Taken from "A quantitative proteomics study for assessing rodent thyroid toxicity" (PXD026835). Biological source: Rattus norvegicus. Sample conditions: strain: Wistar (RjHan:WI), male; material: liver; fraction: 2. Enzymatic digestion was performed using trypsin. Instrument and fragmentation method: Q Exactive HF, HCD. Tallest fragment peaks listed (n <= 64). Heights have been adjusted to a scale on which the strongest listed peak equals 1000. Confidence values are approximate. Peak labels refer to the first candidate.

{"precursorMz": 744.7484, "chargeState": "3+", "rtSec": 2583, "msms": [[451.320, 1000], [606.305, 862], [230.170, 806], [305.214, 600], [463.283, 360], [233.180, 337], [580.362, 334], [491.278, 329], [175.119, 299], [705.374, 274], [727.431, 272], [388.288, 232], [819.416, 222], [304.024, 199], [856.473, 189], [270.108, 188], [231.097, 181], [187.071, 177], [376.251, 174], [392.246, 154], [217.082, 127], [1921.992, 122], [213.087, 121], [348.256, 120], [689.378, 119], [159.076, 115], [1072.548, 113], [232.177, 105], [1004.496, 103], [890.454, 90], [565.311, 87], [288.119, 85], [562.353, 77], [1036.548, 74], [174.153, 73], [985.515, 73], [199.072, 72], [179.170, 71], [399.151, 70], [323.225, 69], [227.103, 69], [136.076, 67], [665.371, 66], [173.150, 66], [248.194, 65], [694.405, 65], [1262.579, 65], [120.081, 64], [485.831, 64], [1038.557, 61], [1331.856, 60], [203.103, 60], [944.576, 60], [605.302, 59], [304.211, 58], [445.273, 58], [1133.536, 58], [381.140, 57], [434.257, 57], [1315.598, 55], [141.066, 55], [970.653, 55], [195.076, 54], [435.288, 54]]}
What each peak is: y1 +K[TMTpro] (451.320), y3 +SK[TMTpro] (970.653), y3²⁺ (485.831), b1 +[TMTpro]-A (376.251), b2 +D (491.278), b3 +D (606.305), b4 +V (705.374), b5 +N (819.416), b6 +A (890.454), b7 +N (1004.496), b8 +E (1133.536), b9 +E (1262.579), a1 (348.256), a2 (463.283), whole tag (305.214)
Leading candidate: [TMTpro]-ADDVNANEESK[TMTpro]K[TMTpro]
How sure: 99%
Modified residues: a TMTpro tag on the N-terminus, a TMTpro tag on K11 and a TMTpro tag on K12
Chemical formula: C76[13C]21H161N19[15N]6O33
Calculated mass: 2231.2215 Da
Precursor error: +0.8 ppm
Share of listed intensity explained: 42%
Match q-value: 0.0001
Precursor neutral mass: 2231.223 Da